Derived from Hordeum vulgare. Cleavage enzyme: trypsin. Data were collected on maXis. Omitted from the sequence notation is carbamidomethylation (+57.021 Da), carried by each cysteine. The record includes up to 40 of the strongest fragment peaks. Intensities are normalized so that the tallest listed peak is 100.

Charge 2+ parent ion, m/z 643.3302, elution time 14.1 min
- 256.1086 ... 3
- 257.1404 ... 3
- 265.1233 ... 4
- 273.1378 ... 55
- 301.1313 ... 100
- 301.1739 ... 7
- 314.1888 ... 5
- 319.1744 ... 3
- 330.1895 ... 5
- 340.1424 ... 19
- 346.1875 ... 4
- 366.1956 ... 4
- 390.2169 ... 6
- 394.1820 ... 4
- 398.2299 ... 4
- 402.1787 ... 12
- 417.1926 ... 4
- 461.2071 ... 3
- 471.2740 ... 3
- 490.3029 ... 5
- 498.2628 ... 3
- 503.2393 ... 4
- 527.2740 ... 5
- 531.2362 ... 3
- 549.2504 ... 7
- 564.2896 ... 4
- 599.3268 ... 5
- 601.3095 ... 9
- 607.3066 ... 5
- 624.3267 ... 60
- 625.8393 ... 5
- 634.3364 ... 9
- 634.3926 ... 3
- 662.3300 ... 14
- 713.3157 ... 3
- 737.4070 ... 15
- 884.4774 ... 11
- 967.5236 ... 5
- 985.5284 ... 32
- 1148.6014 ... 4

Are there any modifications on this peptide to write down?
No, there is none to report.

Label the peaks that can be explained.
390.2169 = y4, 527.2740 = y5, 624.3267 = y6, 737.4070 = y7, 884.4774 = y8, 985.5284 = y9, 1148.6014 = y10, 301.1313 = b2, 402.1787 = b3, 549.2504 = b4, 662.3300 = b5, 607.3066 = y6-NH3, 967.5236 = y9-H2O, 531.2362 = b4-H2O, 273.1378 = a2, 634.3364 = p-H2O++

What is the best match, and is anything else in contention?
HYTFLPHSAGR 0.99